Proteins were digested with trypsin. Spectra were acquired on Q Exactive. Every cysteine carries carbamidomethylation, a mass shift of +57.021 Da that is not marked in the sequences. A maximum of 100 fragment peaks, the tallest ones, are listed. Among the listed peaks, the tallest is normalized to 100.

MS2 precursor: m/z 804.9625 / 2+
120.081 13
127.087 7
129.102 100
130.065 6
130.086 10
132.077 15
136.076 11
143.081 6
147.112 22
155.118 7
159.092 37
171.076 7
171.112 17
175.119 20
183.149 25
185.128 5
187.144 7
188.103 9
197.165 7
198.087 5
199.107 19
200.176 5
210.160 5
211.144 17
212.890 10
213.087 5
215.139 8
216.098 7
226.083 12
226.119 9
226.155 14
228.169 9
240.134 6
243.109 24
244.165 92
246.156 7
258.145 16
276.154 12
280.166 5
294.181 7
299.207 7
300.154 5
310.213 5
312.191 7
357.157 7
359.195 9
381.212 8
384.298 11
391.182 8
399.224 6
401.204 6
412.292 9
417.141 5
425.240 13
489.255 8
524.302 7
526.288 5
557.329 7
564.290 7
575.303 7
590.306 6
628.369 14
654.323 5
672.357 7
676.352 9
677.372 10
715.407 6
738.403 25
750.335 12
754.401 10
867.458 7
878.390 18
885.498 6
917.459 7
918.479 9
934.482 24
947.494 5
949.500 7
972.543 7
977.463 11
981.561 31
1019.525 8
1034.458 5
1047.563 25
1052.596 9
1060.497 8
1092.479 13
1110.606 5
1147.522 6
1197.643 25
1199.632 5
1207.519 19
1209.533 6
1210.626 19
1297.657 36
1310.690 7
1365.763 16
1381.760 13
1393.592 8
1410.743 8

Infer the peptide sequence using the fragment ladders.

A precursor at m/z 804.9625 with charge 2+ means a neutral mass of 1607.910 Da.

y ladder as read from the C-terminus, with water plus a proton (19.018) as the base:
y1 147.112: +128.094 = K
y2 244.165: +97.053 = P
y3 359.195: +115.030 = D
y5 557.329: +198.134 = a gap consistent with V + V
y6 672.357: +115.028 = D
y 981.561: +309.204 = unidentified residues
y 1110.606: +129.045 = E
y 1197.643: +87.037 = S
y 1381.760: +184.117 = possibly A + L/I
Subtracting the last y ion from MH+: 227.16 = possibly A + R, or K + V

b ions: N-terminus first, starting mass one proton (1.007):
b2 228.169: +227.162 = possibly K + V
b3 299.207: +71.038 = A
b4 412.292: +113.085 = L/I
b6 628.369: +216.077 = possibly D + T, or E + S
b 1052.596: +424.227 = unidentified residues
b 1365.763: +313.167 = unidentified residues
From the last b ion up to MH+ less water: 225.14 = possibly K + P

That gives {227.162}ALSE{309.204}D{198.134}DPK; these steps do not settle the rest. Read L as L or I.

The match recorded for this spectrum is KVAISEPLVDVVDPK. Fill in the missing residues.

227.162 = KV (calculated 227.163)
309.204 = PLV (calculated 309.205)
198.134 = VV (calculated 198.137)
Total: 1607.913 Da calculated, 1607.910 Da from the precursor.

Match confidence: 99%
Matched peaks:
129.10 → y1-H2O
244.17 → y2
981.56 → y9
1197.64 → y11
147.11 → y1
211.14 → b2-NH3
1365.76 → b13
226.16 → y2-H2O
628.37 → b6
425.24 → int. PLVD
1381.76 → y13
384.30 → a4
130.09 → y1-NH3
754.40 → y7-NH3
359.20 → y3
228.17 → b2
1052.60 → b10
412.29 → b4
557.33 → y5
672.36 → y6
299.21 → b3
401.20 → int. AISE
310.21 → int. PLV
210.16 → b2-H2O
200.18 → a2
1110.61 → y10
Probable second peptide in the scan: NTWDDVQCTGWAR, charge 2, m/z 804.85; its peaks: y1 175.12, b2 216.10, y2 246.16, y4 489.26, y5 590.31, y6 750.34, y7 878.39, y8 977.46, y10 1207.52, y11 1393.59